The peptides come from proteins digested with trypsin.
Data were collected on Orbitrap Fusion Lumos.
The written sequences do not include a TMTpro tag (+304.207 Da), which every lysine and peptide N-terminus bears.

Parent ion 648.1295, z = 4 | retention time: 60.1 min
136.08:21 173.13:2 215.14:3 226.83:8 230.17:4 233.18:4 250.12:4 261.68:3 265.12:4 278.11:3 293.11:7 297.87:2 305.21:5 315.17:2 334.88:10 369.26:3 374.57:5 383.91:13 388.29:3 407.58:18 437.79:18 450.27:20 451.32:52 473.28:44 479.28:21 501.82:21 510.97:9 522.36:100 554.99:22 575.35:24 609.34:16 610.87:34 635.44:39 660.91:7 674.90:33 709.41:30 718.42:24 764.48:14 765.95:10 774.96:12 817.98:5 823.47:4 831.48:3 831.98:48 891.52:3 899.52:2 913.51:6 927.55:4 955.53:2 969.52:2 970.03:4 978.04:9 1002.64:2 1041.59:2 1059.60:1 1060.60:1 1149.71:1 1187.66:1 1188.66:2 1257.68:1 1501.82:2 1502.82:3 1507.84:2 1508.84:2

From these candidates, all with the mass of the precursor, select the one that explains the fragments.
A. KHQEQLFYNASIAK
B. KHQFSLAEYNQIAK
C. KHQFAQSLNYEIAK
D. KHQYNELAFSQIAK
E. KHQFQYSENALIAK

Choice C, KHQFAQSLNYEIAK. b and y ions matched to peaks: 11 for A, 13 for B, 27 for C, 10 for D and 13 for E.

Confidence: 0.99
Interpreted peaks: 451.32 is y1, 522.36 is y2, 261.68 is y2++, 635.44 is y3, 764.48 is y4, 927.55 is y5, 1041.59 is y6, 369.26 is b1++, 437.79 is b2++, 1002.64 is b3, 501.82 is b3++, 334.88 is b3+++, 1149.71 is b4, 575.35 is b4++, 383.91 is b4+++, 610.87 is b5++, 407.58 is b5+++, 674.90 is b6++, 450.27 is b6+++, 718.42 is b7++, 479.28 is b7+++, 774.96 is b8++, 831.98 is b9++, 554.99 is b9+++, 913.51 is b10++, 609.34 is b10+++, 978.04 is b11++, 709.41 is b7-H2O++, 765.95 is b8-H2O++, 823.47 is b9-NH3++, 969.52 is b11-NH3++, 250.12 is internal-NY-CO, 265.12 is internal-YE-CO, 278.11 is internal-NY, 293.11 is internal-YE, 315.17 is internal-SLN, 136.08 is immonium Y, 305.21 is whole tag, 970.03 is b11-NH3++ 13C